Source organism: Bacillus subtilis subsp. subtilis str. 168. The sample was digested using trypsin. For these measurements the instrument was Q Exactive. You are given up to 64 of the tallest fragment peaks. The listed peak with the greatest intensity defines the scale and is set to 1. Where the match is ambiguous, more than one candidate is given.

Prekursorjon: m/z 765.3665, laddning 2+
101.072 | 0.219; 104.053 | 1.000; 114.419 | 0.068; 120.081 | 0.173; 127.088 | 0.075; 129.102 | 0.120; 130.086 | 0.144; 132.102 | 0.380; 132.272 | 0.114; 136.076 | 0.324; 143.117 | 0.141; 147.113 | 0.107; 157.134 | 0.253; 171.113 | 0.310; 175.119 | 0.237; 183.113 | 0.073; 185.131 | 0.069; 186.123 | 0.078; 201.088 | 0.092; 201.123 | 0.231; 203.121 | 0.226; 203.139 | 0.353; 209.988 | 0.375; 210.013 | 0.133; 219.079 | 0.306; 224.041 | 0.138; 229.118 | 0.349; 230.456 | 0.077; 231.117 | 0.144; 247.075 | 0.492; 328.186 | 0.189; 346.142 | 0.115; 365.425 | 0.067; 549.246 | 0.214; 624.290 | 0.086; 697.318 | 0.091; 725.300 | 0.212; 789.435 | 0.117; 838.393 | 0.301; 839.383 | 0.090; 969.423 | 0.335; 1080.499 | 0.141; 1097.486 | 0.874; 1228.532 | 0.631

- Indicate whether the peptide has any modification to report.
  No modifications to list.

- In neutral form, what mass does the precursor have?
  Applying (m/z − 1.00728) × 2 yields 1528.718 Da.

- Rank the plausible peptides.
  DMVQNHIMQMVAL
Match probability: 99%
Could also be: -

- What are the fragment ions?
  104.053 [Imm-M] | 1097.486 [b9] | 1228.532 [b10] | 247.075 [b2] | 132.102 [y1] | 203.139 [y2] | 969.423 [b8] | 171.113 [int VA] | 219.079 [a2] | 838.393 [b7] | 203.121 [int MV-CO] | 101.072 [Imm-Q] | 549.246 [b9 2+] | 725.300 [b6] | 231.117 [int MV] | 143.117 [int VA-CO] | 346.142 [b3]

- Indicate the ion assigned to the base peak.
  At m/z 104.053 the ion is Imm-M, which denotes the immonium ion of methionine.

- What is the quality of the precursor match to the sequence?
  Theory gives m/z 765.3673; the error is then -1.0 ppm.